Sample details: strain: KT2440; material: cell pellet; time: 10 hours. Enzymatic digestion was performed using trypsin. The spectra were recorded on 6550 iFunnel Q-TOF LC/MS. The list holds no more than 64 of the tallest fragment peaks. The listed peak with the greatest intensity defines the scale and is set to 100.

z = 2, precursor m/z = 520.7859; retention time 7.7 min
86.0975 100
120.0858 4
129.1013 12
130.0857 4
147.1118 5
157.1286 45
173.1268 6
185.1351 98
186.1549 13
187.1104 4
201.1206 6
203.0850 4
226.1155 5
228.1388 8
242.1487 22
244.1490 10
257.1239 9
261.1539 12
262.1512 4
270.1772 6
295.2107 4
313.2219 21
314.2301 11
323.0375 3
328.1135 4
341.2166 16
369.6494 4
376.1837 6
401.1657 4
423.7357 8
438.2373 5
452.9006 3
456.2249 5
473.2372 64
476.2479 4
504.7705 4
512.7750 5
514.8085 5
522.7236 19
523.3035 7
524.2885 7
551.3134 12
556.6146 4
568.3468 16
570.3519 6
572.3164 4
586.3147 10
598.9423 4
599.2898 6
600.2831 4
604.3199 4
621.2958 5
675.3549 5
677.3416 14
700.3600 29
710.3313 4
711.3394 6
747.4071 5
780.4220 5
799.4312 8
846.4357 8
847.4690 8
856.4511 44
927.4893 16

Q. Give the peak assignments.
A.
- 147.1118: y1 +K
- 261.1539: y2 +N
- 376.1837: y3 +D
- 473.2372: y4 +P
- 586.3147: y5 +I
- 700.3600: y6 +N
- 799.4312: y7 +V
- 856.4511: y8 +G
- 927.4893: y9 +A
- 242.1487: b3 +IAG
- 341.2166: b4 +V
- 568.3468: b6 +NI
- 780.4220: b8 +PD
- 129.1013: y1-H2O
- 130.0857: y1-NH3
- 438.2373: b5-NH3
- 551.3134: b6-NH3
- 313.2219: a4
- 86.0975: Imm-L/I

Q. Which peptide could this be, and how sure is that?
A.
1) IAGVNIPDNK (near certain, 99%)

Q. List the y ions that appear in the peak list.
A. y1, y2, y3, y4, y5, y6, y7, y8 and y9.